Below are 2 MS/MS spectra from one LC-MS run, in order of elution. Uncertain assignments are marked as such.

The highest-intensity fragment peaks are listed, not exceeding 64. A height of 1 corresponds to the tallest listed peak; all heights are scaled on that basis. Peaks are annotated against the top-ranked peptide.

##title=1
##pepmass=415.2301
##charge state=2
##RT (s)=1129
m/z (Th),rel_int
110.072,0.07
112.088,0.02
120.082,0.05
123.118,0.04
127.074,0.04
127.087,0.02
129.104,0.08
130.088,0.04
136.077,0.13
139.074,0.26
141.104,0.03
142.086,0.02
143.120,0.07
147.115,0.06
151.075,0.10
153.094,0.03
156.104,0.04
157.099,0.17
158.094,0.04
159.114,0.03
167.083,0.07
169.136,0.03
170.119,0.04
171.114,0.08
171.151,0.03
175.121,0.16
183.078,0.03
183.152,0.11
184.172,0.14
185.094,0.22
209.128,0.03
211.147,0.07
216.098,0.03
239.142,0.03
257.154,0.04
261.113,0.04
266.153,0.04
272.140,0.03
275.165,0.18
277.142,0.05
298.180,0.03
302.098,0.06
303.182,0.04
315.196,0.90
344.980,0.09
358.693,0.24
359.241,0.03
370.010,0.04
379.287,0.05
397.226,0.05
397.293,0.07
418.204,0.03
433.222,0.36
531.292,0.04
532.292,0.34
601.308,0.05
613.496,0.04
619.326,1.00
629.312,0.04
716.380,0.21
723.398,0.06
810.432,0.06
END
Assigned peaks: 112.088 (Imm-R-NH3) | 158.094 (y1-NH3) | 175.121 (y1) | 183.152 (a2) | 211.147 (b2) | 272.140 (y2-NH3) | 298.180 (b3) | 358.693 (y7^2+) | 433.222 (y4) | 532.292 (y5) | 601.308 (y6-H2O) | 619.326 (y6) | 716.380 (y7)
Proposed sequence: LPSVGSNR
Posterior probability: 0.85
Intensity explained: 40%
Cleavages seen: 5 of 7
Protein: Uncharacterized protein, isoform G (Dmel\CG12065, A0A6H2EDG9)
Location: 445-452
Neutral mass: 828.446 Da
Residues whose order the peaks leave open: G5-N7

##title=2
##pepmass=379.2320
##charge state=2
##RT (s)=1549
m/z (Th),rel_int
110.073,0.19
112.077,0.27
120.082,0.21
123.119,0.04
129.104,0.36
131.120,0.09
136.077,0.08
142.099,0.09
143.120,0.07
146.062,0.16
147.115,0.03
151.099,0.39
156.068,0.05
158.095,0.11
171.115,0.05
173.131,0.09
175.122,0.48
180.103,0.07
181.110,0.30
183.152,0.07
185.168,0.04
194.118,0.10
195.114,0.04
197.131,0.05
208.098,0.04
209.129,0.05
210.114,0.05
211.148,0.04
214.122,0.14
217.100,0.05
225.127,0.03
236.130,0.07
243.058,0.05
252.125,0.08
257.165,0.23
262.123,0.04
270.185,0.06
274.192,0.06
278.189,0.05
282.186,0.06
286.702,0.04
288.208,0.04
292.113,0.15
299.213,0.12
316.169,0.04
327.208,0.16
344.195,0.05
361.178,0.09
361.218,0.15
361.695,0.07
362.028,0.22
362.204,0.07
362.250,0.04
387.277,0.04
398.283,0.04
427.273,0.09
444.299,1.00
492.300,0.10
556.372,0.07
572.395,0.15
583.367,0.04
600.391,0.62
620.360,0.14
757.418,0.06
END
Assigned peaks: -
Proposed sequence: not identified
Neutral mass: 756.449 Da

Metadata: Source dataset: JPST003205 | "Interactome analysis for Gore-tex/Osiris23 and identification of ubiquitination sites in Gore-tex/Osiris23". The specimen is from Drosophila melanogaster. Sample details: strain: Schneider 2 (S2) cells; material: cultured cells; medium: Sf-900II serum-free medium. The protease here was trypsin.